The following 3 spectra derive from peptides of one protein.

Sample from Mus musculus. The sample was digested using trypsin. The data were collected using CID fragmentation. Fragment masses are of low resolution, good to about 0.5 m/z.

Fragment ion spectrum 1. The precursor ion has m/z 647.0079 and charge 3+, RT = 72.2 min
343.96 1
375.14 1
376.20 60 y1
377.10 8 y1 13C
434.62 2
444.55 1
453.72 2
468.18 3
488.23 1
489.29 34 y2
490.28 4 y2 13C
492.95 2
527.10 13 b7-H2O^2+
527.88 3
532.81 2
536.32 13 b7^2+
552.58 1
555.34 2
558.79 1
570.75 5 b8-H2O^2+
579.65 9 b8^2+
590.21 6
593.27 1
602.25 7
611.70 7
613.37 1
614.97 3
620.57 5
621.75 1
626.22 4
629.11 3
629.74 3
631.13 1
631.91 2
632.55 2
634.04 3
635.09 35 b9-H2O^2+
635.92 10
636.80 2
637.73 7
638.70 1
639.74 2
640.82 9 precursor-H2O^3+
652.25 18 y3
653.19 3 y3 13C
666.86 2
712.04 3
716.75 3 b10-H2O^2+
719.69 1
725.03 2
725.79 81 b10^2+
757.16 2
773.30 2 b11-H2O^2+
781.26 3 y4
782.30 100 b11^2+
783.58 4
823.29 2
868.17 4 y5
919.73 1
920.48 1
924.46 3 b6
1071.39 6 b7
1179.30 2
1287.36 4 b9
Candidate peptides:
1. [TMT6plex]-AYEETTFSEYLK[TMT6plex] [0.99]

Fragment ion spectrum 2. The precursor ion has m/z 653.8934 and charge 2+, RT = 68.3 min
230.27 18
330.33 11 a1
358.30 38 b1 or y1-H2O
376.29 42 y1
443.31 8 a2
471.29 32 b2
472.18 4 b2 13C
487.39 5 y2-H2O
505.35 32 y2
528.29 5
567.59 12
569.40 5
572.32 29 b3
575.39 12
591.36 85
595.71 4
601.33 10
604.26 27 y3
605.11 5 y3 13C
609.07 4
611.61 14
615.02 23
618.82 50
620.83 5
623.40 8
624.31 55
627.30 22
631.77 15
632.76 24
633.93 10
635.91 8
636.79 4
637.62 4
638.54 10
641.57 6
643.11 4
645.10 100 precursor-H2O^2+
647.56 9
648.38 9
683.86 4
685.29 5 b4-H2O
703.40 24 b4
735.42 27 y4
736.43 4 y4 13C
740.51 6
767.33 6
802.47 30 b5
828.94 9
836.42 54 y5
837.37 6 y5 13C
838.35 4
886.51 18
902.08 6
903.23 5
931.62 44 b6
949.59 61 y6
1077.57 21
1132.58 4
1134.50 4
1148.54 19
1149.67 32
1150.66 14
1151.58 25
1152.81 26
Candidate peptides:
1. [TMT6plex]-QLTMVEK[TMT6plex] [0.99]

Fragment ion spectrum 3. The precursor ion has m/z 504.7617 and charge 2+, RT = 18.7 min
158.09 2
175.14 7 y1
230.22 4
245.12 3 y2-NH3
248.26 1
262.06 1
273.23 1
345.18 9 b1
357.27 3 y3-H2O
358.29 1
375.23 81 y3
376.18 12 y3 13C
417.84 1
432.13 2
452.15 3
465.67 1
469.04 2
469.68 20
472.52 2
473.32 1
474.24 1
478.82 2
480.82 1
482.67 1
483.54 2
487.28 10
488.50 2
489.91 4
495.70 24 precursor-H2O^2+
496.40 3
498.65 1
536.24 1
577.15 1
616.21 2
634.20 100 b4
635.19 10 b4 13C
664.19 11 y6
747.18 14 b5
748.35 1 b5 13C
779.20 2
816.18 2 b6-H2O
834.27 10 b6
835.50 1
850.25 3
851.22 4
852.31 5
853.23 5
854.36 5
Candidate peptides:
1. [TMT6plex]-DSSDISR [0.99]

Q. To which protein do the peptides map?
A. Rab proteins geranylgeranyltransferase component A 1 (Chm, Q9QXG2).

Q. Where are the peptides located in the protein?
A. QLTMVEK (298-304), AYEETTFSEYLK (326-337), DSSDISR (568-574).

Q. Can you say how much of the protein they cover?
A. 26 of 665 residues covered (4%).